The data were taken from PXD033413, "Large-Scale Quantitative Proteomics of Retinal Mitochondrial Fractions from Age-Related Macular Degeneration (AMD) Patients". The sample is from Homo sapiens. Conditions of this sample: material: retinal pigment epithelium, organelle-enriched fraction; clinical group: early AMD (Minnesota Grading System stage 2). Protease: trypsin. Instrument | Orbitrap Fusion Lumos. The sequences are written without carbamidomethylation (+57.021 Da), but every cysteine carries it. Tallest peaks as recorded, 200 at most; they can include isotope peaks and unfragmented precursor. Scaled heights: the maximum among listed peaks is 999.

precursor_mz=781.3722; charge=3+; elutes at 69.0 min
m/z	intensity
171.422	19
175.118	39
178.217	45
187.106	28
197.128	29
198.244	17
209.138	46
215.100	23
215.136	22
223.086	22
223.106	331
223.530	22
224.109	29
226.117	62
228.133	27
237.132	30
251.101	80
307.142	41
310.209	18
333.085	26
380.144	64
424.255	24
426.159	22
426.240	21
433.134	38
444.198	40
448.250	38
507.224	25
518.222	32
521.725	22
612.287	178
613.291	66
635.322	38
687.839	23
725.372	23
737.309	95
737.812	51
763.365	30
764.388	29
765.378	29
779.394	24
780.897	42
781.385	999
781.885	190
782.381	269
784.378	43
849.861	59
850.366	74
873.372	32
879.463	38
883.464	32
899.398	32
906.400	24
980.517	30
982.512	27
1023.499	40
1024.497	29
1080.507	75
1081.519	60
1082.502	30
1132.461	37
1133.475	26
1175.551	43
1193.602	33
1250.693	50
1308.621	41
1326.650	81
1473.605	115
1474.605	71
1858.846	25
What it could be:
#1 SYEIDVQAQDLGPNSIPAHCK (99%)
PTMs: only the fixed ones
Molecular formula: C100H156N28O35S
Theoretical neutral mass: 2341.1009 Da
Matched intensity: 26%
Cleavages seen: 11 of 20
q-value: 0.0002
Protein match: Protocadherin-18 (PCDH18, Q9HCL0)
Residues: 319-339
Species: Homo sapiens
Precursor neutral mass: 2341.095 Da
Marked peaks:
mz,ion
307.142,y2
444.198,y3
612.287,y5
725.372,y6
1023.499,y9
1080.507,y10
1193.602,y11
1308.621,y12
251.101,b2
380.144,b3
906.400,b8
1132.461,b10-NH3
223.106,a2
224.109,a2 M+1
613.291,y5 M+1
1024.497,y9 M+1
1081.519,y10 M+1